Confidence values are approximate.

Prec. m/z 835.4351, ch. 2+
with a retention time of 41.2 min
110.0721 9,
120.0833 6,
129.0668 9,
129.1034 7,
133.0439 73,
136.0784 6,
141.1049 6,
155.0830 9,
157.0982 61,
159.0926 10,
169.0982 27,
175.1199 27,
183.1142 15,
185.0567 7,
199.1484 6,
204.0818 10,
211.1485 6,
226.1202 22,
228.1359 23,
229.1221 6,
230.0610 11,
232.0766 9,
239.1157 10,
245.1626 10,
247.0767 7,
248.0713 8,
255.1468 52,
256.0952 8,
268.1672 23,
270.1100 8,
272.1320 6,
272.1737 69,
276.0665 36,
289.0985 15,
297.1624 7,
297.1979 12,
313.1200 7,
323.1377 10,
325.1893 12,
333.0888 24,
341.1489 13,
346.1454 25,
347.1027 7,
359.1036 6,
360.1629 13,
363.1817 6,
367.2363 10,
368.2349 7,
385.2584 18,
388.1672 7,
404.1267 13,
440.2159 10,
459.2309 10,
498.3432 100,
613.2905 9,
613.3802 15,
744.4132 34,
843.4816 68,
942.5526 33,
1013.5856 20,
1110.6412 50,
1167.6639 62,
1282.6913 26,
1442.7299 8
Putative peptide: VGAC(cam)DGPAVVMDLLPR
Probability: 0.99
PTMs: carbamidomethylation on C4 | Chemical formula: C71H120N20O22S2 | Calculated monoisotopic mass: 1668.8327 Da | Explained intensity: 85% | Backbone bonds with an ion: 13 of 15 | Protein match: Formiminoglutamase (CLF_106198, G7YES7) | Protein positions: 48-63 | Precursor neutral mass: 1668.856 Da | Order not fixed by the main ion series: V1-G2, M11-D12
Labelled peaks:
- y1 +R, 175.12
- y2 +P, 272.17
- y3 +L, 385.26
- y4 +L, 498.34
- y6 +MD, 744.41
- y7 +V, 843.48
- y8 +V, 942.55
- y9 +A, 1013.59
- y10 +P, 1110.64
- y11 +G, 1167.66
- y12 +D, 1282.69
- y13 +C(cam), 1442.73
- b2 +VG, 157.10
- b3 +A, 228.14
- b4 +C(cam), 388.17
- y2-NH3, 255.15
- y3-NH3, 368.23
- a2, 129.10
- int GA, 129.07
- int PA-CO, 141.10
- int GP, 155.08
- int PA, 169.10
- int AC(cam)-CO, 204.08
- int GPA, 226.12
- int DL, 229.12
- int AC(cam), 232.08
- int MD, 247.08
- int C(cam)D-CO, 248.07
- int PAV, 268.17
- int DGP, 270.11
- int C(cam)D, 276.07
- int GAC(cam), 289.10
- int GPAV, 325.19
- int C(cam)DG, 333.09
- int DGPA, 341.15
- int VMD, 346.15
- int AC(cam)D, 347.10
- int MDL, 360.16
- int PAVV, 367.24
- int GAC(cam)D, 404.13
- int VMDL, 459.23
- imm C(cam), 133.04

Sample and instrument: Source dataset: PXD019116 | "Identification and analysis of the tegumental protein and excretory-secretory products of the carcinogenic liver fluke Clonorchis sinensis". Species in the dataset: Rattus norvegicus and Clonorchis sinensis. Proteome characterisation of adult Clonorchis sinensis liver flukes, a carcinogenic parasite, to find excretory-secretory products, tegument proteins and outer surface proteins. Three fractions were each analysed once: 6-h culture supernatant, sequentially extracted tegument, and surface-biotinylated proteins purified by streptavidin. The protease used was trypsin. Instrument = LTQ Orbitrap Elite.